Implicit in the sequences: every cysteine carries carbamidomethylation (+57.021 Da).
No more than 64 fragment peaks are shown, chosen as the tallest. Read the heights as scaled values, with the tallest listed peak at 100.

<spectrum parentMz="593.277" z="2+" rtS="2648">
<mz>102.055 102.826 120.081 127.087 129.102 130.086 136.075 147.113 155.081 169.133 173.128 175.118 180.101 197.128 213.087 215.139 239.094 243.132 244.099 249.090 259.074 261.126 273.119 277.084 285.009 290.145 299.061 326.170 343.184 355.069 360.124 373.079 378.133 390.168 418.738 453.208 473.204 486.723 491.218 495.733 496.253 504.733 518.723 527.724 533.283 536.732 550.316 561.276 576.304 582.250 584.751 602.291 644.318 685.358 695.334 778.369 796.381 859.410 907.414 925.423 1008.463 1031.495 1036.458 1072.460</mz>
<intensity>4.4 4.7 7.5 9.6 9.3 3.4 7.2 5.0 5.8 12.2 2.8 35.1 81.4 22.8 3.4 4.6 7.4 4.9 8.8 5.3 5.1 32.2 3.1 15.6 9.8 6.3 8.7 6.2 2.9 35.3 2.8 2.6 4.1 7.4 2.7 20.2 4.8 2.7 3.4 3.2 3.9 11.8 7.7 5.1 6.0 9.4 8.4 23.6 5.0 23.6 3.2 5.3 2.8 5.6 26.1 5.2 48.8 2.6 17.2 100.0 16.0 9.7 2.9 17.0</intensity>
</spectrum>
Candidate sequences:
#1 IM(ox)ETLEYDR (99%)
Modifications: oxidation on M2
Share of listed intensity explained: 63%
From protein: Metallo-beta-lactamase domain-containing protein (AXG93_1544s1100, A0A176VQA1)
Residues: 239-247
Neutral mass: 1184.539 Da
Order not fixed by the main ion series: none
Labelled peaks: 175.118 [y1] | 290.145 [y2] | 453.208 [y3] | 582.250 [y4] | 695.334 [y5] | 796.381 [y6] | 925.423 [y7] | 1072.460 [y8] | 536.732 [y8++] | 261.126 [b2] | 390.168 [b3] | 491.218 [b4] | 273.119 [y2-NH3] | 778.369 [y6-H2O] | 907.414 [y7-H2O] | 1008.463 [y8-CH4SO] | 504.733 [y8-CH4SO++] | 527.724 [y8-H2O++] | 197.128 [b2-CH4SO] | 326.170 [b3-CH4SO] | 473.204 [b4-H2O] | 561.276 [precursor-CH4SO++] | 215.139 [TL internal] | 243.132 [LE internal] | 249.090 [M(ox)E-CO internal] | 259.074 [M(ox)E-H2O internal] | 277.084 [M(ox)E internal] | 360.124 [M(ox)ET-H2O internal] | 378.133 [M(ox)ET internal] | 102.055 [immonium E] | 136.075 [immonium Y]

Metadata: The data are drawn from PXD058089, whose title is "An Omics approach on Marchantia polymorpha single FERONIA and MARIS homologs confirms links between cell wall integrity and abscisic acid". Sample organism: Marchantia polymorpha. Sample conditions: run type: fraction series; material: thallus with rhizoids; pooled conditions: Tak-1, Tak-2, Mpfer-1, Mpmri-1; extract: strong cation exchange fractionation; fraction: SCX fraction 5. Digest: trypsin. Run on Q Exactive Plus, fragmented with HCD.